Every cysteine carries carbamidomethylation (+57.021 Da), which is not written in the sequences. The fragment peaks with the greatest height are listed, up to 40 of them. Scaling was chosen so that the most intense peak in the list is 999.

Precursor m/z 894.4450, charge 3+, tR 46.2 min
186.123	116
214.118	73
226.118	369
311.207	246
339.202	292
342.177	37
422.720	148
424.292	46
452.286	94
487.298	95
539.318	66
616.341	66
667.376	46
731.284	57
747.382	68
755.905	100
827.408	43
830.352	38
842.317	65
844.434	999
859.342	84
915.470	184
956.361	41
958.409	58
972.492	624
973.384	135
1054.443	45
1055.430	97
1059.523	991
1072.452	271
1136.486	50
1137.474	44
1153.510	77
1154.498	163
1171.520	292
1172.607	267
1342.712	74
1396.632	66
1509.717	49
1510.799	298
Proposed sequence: NVQDGSEENVVPAGLISGAPMELQAR, 99%
PTMs: none
Molecular formula: C112H185N33O41S
Calculated mass: 2680.3126 Da
Mass error: +0.2 ppm
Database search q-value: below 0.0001
Protein: NADH dehydrogenase [ubiquinone] iron-sulfur protein 4, mitochondrial (CTHT_0039340, G0S3Y7)
Matched peaks: 844.434 is y(7) | 1059.523 is y(10) | 972.492 is y(9) | 226.118 is internal-PAG | 1510.799 is y(15) | 339.202 is internal-PAGL | 1171.520 is b(11) | 1072.452 is b(10) | 1172.607 is y(11) | 915.470 is y(8) | 1154.498 is b(11)-NH3 | 422.720 is y(7) 2+ | 973.384 is b(9) | 186.123 is a(2) | 755.905 is y(15) 2+ | 1055.430 is b(10)-NH3 | 487.298 is y(4) | 452.286 is internal-PAGLI | 859.342 is b(8) | 1153.510 is b(11)-H2O | 1342.712 is y(13) | 214.118 is b(2) | 747.382 is y(6) | 539.318 is internal-PAGLIS | 616.341 is y(5) | 1396.632 is b(14) | 842.317 is b(8)-NH3 | 1509.717 is b(15) | 1054.443 is b(10)-H2O | 827.408 is y(7)-NH3 | 956.361 is b(9)-NH3 | 342.177 is b(3)

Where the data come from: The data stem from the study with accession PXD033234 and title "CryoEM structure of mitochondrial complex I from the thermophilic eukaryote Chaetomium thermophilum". Taxon: Thermochaetoides thermophila. Sample details: material: purified mitochondrial complex I. Digested with trypsin. Acquisition: HCD on Orbitrap Fusion Lumos.